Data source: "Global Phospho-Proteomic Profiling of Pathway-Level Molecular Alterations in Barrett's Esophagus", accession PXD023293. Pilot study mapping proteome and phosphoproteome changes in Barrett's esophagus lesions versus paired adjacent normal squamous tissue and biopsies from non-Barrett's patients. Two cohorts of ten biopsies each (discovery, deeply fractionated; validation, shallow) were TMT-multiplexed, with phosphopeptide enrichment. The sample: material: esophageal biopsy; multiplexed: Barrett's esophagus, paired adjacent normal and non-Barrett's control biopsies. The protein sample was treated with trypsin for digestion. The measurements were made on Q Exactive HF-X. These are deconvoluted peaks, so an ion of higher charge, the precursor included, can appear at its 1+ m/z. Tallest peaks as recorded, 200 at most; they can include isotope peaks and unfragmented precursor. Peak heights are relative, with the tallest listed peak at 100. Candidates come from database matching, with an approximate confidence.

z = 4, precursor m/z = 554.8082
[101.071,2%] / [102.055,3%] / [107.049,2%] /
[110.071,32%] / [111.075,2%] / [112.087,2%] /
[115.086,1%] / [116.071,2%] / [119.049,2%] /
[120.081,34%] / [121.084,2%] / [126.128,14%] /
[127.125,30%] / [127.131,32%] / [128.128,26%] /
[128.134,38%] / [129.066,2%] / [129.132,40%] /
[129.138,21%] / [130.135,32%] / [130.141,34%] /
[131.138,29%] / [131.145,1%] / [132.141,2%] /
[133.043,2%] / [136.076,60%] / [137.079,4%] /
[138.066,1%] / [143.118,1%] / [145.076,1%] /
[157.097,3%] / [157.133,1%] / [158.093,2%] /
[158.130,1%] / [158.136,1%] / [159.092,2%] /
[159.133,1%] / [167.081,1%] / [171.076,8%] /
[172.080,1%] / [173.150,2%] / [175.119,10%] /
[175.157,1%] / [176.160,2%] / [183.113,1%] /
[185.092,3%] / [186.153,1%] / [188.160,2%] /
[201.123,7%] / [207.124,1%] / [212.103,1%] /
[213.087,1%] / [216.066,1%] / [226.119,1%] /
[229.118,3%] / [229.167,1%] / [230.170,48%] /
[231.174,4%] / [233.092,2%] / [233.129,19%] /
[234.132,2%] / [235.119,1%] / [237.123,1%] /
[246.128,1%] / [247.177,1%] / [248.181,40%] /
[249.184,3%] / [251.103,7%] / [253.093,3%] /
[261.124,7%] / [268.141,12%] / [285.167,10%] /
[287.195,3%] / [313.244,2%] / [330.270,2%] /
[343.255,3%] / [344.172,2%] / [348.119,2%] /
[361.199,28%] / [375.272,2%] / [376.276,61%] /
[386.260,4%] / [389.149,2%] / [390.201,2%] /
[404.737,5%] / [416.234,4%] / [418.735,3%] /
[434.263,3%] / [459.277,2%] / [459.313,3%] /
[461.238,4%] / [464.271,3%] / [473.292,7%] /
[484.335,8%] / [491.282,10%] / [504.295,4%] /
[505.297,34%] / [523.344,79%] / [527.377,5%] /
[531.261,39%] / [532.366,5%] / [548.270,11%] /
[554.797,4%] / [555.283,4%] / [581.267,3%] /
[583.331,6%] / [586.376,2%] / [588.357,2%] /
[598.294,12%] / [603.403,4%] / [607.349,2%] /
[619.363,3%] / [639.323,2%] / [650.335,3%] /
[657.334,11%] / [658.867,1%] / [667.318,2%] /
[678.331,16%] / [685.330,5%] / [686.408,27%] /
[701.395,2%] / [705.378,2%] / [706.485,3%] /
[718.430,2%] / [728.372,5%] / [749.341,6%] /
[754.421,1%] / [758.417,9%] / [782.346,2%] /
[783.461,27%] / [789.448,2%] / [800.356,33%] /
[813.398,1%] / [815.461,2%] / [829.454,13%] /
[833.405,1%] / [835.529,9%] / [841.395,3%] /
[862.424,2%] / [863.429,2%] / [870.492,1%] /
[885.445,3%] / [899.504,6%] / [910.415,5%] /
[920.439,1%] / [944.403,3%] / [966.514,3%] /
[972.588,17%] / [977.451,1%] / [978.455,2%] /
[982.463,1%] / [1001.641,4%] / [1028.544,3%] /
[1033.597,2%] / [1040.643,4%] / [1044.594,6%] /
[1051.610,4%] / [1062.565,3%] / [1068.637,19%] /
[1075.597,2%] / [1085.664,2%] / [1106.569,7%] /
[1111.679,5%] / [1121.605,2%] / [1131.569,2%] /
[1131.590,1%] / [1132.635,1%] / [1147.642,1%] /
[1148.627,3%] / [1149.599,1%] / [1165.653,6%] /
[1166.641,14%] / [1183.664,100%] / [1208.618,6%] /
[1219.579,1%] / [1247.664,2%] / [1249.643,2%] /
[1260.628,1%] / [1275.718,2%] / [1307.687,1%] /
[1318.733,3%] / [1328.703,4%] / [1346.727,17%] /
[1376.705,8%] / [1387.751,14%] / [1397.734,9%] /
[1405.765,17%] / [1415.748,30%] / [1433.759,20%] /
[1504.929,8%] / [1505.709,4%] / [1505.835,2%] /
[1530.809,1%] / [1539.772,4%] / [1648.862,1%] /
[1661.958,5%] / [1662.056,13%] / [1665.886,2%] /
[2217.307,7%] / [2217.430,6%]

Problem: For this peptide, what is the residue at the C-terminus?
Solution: Lysine, K.

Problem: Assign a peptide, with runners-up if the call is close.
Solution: QRPSEIK[TMT6plex]DYSPYFK[TMT6plex]
Confidence: 99%

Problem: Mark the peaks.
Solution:
376.28,y1
523.34,y2
686.41,y3
783.46,y4
870.49,y5
1505.84,y8
583.33,y10^3
285.17,b2
598.29,b5
1068.64,b7
1183.66,b8
1346.73,b9
1433.76,b10
1530.81,b11
268.14,b2-NH3
581.27,b5-NH3
1051.61,b7-NH3
1165.65,b8-H2O
1166.64,b8-NH3
1415.75,b10-H2O
101.07,a1
1040.64,a7
1318.73,a9
1405.77,a10
157.10,internal-PS-CO
167.08,internal-PS-H2O
185.09,internal-PS
233.09,internal-YS-H2O
233.13,internal-PY-CO
251.10,internal-YS
261.12,internal-PY
473.29,internal-K[TMT6plex]D
586.38,internal-IK[TMT6plex]D
899.50,internal-PSEIK[TMT6plex]D
102.06,immonium E
112.09,immonium R-NH3
120.08,immonium F
136.08,immonium Y
230.17,tag ion
126.13,reporter ion
127.13,reporter ion
127.13,reporter ion
128.13,reporter ion
128.13,reporter ion
129.13,reporter ion
129.14,reporter ion
130.14,reporter ion
130.14,reporter ion
131.14,reporter ion
131.15,reporter ion
121.08,immonium F M+1
132.14,reporter ion M+1
137.08,immonium Y M+1
231.17,tag ion M+1
234.13,internal-PY-CO M+1

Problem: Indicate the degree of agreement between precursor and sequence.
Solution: By calculation the m/z is 554.8084, which means an error of -0.3 ppm.

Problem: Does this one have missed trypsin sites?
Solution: Missed cleavage count: 1; located after K7.

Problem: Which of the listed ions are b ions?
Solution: b2, b5, b7, b8, b9, b10 and b11.

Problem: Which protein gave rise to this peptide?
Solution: Keratin, type I cytoskeletal 16 (KRT16, P08779), residues 156 to 169.